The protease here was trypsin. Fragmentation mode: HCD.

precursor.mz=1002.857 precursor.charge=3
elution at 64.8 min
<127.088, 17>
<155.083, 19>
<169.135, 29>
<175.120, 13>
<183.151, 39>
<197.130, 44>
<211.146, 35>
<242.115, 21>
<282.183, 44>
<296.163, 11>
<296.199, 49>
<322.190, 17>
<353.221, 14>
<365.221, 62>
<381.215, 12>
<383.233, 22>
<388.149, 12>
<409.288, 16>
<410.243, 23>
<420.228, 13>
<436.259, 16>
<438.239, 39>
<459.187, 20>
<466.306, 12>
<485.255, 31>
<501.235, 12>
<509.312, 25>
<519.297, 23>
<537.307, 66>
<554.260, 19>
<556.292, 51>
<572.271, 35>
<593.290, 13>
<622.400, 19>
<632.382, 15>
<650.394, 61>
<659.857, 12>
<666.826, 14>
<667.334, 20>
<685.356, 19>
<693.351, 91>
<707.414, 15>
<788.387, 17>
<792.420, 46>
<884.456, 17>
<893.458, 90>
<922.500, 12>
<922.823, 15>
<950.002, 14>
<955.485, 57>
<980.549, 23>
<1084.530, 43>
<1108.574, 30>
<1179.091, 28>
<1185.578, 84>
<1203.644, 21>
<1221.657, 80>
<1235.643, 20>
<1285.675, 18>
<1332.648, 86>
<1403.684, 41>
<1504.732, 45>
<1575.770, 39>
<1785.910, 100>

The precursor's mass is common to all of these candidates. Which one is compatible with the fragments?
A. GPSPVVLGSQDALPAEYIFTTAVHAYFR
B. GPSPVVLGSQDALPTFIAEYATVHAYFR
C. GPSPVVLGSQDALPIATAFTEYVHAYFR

Option C.

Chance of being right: 0.99
Identified fragments:
127.088 → a(2)
155.083 → b(2)
169.135 → internal PV-28
175.120 → y(1)
183.151 → internal LP-28
197.130 → internal PV
211.146 → internal LP
242.115 → b(3)
282.183 → internal ALP
296.199 → internal PVV
322.190 → y(2)
381.215 → internal PSPV
383.233 → internal SPVV
388.149 → internal GSQD
410.243 → a(5)
420.228 → b(5)-18
438.239 → b(5)
466.306 → internal PVVLG
485.255 → y(3)
509.312 → a(6)
519.297 → b(6)-18
537.307 → b(6)
556.292 → y(4)
593.290 → y(9)(2+)
622.400 → a(7)
632.382 → b(7)-18
650.394 → b(7)
666.826 → y(10)(2+)
693.351 → y(5)
707.414 → b(8)
788.387 → y(13)(2+)
792.420 → y(6)
884.456 → y(15)-18(2+)
893.458 → y(15)(2+)
922.500 → b(10)
950.002 → y(16)(2+)
955.485 → y(7)
1084.530 → y(8)
1108.574 → b(12)
1179.091 → y(21)(2+)
1185.578 → y(9)
1203.644 → b(13)-18
1221.657 → b(13)
1235.643 → y(22)(2+)
1332.648 → y(10)
1403.684 → y(11)
1504.732 → y(12)
1575.770 → y(13)
1785.910 → y(15)